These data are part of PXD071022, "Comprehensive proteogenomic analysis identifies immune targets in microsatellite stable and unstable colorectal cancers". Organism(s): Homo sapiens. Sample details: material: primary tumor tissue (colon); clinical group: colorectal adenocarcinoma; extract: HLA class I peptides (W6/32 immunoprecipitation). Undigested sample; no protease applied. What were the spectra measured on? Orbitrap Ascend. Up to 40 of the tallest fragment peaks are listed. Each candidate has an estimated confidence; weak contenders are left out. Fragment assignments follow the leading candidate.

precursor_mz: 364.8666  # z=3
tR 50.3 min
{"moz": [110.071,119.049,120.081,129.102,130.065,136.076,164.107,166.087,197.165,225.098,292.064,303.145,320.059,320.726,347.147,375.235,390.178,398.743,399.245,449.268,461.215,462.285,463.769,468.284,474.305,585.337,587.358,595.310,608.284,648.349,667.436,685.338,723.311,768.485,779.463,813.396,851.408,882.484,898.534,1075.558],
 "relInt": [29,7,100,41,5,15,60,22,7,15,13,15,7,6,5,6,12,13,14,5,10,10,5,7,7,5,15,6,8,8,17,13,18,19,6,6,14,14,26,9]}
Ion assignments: immonium H = 110.071, immonium F = 120.081, y1 = 166.087, y2 = 303.145, y3 = 390.178, y4 = 461.215, b4-NH3 = 468.284, y5 = 608.284, y6 = 723.311, y7 = 851.408
Likeliest peptide: KIKDFASHF
Probability correct: 99%
Chemical formula: C52H77N13O13; Calculated mass: 1091.5764 Da; Precursor error: +1.5 ppm; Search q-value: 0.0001; Protein: Zinc finger protein 280C (ZNF280C, Q8ND82); Location: 627-635; Taxon: Homo sapiens; Neutral mass: 1091.578 Da